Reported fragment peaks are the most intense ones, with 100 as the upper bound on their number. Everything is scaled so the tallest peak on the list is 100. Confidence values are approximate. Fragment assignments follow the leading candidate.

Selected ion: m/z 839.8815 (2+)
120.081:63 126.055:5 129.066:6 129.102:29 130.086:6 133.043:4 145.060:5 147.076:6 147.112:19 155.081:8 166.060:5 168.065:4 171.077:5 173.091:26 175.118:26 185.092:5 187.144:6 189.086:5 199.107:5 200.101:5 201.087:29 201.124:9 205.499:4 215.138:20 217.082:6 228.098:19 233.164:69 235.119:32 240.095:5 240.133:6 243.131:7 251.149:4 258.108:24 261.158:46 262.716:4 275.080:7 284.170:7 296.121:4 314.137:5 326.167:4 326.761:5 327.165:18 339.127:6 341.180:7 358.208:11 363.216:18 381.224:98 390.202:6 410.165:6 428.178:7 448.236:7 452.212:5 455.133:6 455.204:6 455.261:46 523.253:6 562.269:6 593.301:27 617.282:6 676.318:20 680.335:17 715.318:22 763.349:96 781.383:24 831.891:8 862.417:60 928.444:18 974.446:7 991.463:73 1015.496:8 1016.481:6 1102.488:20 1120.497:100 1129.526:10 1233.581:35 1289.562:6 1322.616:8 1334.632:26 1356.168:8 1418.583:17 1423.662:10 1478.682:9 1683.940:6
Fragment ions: {"133.043": "imm(C(cam))", "173.091": "a2", "175.118": "y1", "201.087": "b2", "240.095": "b3-H2O", "258.108": "b3", "428.178": "b5-H2O", "448.236": "y3", "562.269": "y4", "676.318": "y5", "763.349": "y6", "862.417": "y7", "991.463": "y8", "1102.488": "y9-H2O", "1120.497": "y9", "1233.581": "y10", "1334.632": "y11", "1478.682": "y13"}
Interpretation: AEGSTLEEVSNNC[Carbamidomethyl]IR, probability 0.90
PTMs: carbamidomethylation on C13 | Molecular formula: C66H111N21O28S | Monoisotopic mass: 1677.7628 Da | Error: -8.6 ppm | Intensity explained: 39% | Bonds covered: 12 of 14 | Species: Homo sapiens | Observed mass: 1677.748 Da

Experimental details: Origin (species): Homo sapiens. Sample conditions: clinical group: rheumatoid arthritis; material: CD14+ monocytes; treatment: tocilizumab; time: 4 months; method: LC-MS/MS Q Exactive. The data were collected using HCD fragmentation.